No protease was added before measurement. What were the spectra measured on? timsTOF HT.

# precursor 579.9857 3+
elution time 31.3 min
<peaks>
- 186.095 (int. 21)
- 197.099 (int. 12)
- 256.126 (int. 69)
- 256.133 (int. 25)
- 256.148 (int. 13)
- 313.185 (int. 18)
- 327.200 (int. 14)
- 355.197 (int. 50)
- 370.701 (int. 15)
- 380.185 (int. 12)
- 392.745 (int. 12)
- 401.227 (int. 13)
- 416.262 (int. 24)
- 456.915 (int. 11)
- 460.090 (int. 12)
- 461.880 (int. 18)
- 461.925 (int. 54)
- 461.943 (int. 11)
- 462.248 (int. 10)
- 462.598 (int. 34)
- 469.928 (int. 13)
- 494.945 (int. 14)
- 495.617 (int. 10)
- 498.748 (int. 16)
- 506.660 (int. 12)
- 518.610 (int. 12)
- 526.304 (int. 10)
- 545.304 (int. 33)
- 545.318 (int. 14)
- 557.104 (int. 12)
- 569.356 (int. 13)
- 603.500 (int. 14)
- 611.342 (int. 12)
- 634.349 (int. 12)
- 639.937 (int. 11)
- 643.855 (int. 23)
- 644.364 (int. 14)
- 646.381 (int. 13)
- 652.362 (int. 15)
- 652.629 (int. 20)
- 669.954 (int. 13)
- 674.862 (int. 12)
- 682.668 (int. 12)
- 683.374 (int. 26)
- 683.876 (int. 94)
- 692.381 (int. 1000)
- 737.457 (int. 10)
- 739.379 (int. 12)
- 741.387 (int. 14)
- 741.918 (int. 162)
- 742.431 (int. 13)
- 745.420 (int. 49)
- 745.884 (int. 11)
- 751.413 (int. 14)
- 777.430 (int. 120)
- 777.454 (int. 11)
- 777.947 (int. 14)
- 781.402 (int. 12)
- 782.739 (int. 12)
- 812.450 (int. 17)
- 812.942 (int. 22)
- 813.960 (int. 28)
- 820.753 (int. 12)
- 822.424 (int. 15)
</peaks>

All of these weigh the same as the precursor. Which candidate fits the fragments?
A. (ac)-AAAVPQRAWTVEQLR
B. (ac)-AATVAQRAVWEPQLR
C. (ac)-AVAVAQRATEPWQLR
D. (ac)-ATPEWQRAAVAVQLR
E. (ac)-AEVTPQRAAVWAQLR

Choose A, (ac)-AAAVPQRAWTVEQLR. Match counts for b and y ions: 11 for A, 4 for B, 2 for C, 2 for D and 2 for E.

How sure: near certain
Fragment matches: 416.262 y3; 545.304 y4; 644.364 y5; 745.420 y6; 643.855 y10++; 692.381 y11++; 741.918 y12++; 494.945 y12+++; 777.430 y13++; 812.942 y14++; 256.126 b3; 355.197 b4; 683.374 y11-H2O++; 683.876 y11-NH3++; 327.200 a4